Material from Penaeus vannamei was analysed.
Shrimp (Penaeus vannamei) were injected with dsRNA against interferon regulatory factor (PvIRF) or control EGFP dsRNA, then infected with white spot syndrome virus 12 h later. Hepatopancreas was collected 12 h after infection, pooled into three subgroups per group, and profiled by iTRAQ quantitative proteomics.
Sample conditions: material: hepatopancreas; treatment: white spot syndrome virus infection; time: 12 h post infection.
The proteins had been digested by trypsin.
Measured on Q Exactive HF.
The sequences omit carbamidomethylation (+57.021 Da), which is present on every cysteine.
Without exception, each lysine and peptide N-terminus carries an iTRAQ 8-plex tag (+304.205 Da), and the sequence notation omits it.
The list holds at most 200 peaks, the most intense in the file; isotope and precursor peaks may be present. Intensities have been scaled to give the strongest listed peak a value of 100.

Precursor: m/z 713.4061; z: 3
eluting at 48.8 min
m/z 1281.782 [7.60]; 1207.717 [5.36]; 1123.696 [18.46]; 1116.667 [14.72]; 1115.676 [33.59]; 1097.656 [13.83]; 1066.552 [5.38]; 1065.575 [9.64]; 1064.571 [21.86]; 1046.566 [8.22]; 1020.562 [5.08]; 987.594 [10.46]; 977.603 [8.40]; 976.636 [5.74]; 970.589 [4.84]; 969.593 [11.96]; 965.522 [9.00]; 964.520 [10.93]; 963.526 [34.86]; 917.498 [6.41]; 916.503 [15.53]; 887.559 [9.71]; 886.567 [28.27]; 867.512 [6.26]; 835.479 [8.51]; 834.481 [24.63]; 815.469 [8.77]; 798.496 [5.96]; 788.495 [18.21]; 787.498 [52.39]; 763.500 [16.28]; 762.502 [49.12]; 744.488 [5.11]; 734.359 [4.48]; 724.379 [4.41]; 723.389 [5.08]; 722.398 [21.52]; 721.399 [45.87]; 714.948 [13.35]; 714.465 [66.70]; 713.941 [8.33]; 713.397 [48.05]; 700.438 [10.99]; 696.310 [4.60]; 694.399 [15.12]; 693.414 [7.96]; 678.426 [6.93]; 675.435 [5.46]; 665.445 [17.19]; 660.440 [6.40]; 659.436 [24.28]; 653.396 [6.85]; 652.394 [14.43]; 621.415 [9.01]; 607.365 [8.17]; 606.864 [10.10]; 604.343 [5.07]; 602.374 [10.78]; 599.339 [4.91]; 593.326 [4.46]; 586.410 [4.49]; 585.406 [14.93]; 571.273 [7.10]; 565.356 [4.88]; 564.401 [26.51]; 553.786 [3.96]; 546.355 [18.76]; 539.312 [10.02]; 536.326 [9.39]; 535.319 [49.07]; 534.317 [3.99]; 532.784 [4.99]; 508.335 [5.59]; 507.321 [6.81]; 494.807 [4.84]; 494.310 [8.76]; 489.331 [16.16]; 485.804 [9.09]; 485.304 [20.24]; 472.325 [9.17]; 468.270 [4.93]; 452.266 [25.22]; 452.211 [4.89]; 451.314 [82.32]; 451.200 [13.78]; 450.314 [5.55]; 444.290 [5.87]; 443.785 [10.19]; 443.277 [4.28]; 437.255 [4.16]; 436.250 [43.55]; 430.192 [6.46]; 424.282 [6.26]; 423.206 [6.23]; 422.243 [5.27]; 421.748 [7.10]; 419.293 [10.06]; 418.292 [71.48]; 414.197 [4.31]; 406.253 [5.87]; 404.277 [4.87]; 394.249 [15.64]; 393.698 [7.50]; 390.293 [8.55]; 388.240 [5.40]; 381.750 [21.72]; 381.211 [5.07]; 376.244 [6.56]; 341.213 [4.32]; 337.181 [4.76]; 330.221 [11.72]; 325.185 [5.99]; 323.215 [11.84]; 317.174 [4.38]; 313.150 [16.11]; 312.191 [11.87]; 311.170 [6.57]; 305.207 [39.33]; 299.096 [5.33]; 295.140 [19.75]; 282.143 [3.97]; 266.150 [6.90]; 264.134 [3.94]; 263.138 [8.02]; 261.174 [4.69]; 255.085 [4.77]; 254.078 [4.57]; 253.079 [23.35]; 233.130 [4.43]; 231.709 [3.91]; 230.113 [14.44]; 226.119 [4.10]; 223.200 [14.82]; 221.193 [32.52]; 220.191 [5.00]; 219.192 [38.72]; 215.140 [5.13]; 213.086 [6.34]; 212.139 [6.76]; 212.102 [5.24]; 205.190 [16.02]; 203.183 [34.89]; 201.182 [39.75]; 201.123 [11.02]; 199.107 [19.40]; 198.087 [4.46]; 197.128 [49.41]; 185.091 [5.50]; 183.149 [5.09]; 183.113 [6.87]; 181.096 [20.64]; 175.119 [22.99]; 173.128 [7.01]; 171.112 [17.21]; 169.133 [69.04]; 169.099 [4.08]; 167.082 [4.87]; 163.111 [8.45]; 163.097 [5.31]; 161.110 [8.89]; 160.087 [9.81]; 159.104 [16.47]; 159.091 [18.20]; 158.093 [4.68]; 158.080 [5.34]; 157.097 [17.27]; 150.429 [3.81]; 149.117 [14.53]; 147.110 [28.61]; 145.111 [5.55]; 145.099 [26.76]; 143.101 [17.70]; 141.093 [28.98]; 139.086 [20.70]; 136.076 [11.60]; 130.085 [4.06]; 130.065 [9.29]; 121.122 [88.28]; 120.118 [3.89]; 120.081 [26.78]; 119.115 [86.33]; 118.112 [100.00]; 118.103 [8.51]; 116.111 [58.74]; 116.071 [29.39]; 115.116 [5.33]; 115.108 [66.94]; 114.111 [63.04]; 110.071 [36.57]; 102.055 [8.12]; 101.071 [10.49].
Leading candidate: MVWIETPTNPTLK
Probability correct: 0.99
Next best: none
Error: -4.8 ppm; Cleavages seen: 11 of 12; From protein: cystathionine gamma-lyase (C7M84_006448, A0A423TEZ4); Protein positions: 149-161; Taxon: Penaeus vannamei
Peak labels:
102.055 immonium E
114.111 reporter ion
115.108 reporter ion
115.116 reporter ion
116.111 reporter ion
118.103 reporter ion
118.112 reporter ion
119.115 reporter ion
120.118 reporter ion
121.122 reporter ion
159.091 immonium W
295.140 int(PTN-H2O)
312.191 int(PTL)
313.150 int(PTN)
381.750 y4²⁺
414.197 int(TPTN)
436.250 b1
437.255 b1 M+1
451.314 y1
507.321 a2
535.319 b2
536.326 b2 M+1
564.401 y2
665.445 y3
693.414 a3
721.399 b3
722.398 b3 M+1
744.488 y4-H2O
762.502 y4
763.500 y4 M+1
834.481 b4
835.479 b4 M+1
963.526 b5
977.603 y6
1046.566 b6-H2O
1064.571 b6
1065.575 b6 M+1